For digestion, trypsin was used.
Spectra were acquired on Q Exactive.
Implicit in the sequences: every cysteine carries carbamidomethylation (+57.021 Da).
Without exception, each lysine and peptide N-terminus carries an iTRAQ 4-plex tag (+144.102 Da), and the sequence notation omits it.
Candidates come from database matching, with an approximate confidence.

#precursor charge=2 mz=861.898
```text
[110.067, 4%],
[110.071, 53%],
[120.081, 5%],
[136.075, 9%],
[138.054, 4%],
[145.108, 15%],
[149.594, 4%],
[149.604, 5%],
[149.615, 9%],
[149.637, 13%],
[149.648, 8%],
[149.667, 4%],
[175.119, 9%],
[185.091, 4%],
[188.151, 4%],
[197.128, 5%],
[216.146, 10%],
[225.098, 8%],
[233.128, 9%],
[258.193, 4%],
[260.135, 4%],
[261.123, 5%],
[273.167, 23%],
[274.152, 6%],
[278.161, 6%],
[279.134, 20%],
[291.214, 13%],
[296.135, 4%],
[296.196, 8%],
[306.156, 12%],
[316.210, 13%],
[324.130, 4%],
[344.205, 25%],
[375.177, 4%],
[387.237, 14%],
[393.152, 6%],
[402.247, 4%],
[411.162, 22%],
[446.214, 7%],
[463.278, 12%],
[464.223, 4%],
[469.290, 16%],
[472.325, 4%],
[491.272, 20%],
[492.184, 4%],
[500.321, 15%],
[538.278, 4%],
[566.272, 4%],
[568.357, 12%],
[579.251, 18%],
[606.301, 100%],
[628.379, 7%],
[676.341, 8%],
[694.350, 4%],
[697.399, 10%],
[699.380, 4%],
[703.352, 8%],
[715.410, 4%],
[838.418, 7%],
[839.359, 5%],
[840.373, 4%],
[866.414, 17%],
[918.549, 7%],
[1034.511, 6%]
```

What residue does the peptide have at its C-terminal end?
Y (tyrosine).

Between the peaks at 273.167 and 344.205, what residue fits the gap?
The interval measures 71.038 and matches alanine (A), residue mass 71.037.

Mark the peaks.
* 279.134 = y2
* 216.146 = b1
* 273.167 = b2
* 344.205 = b3
* 491.272 = b4
* 606.301 = b5
* 703.352 = b6
* 866.414 = b7
* 1034.511 = b9
* 261.123 = y2-H2O
* 839.359 = y8-H2O
* 188.151 = a1
* 316.210 = a3
* 463.278 = a4
* 838.418 = a7
* 225.098 = internal HS
* 296.135 = internal AHS
* 306.156 = internal PAH
* 411.162 = internal HSAD
* 464.223 = internal PAHSA
* 566.272 = internal PYPAH
* 579.251 = internal PAHSAD
* 110.071 = immonium H
* 120.081 = immonium F
* 136.075 = immonium Y
* 145.108 = whole tag

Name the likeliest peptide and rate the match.
AGAFDPYPAHSADPY, 0.99

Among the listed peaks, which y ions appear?
y2.

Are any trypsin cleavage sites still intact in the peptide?
Zero.

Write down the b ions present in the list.
b1, b2, b3, b4, b5, b6, b7 and b9.